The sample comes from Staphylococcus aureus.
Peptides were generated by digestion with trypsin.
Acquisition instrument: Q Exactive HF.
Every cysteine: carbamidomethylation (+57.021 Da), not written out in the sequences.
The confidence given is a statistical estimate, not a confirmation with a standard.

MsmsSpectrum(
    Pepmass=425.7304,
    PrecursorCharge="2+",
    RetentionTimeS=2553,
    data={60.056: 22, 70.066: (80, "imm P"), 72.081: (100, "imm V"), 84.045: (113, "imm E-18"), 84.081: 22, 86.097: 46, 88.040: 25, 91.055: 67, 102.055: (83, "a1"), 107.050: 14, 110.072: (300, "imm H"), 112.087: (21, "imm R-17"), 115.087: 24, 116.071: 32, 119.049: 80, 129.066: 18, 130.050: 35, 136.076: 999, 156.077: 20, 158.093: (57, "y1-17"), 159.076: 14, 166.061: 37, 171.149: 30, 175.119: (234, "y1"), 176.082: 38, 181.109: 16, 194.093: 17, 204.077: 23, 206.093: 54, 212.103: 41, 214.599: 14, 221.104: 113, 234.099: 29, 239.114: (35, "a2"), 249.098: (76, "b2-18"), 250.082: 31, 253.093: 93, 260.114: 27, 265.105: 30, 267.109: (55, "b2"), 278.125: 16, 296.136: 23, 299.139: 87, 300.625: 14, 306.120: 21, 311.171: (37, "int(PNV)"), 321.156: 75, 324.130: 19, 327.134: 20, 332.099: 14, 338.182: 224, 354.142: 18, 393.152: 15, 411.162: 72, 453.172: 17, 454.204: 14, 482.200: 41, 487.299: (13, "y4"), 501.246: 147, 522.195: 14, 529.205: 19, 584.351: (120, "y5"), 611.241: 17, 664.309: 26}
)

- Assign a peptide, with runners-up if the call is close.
  EHPNVVR (very likely)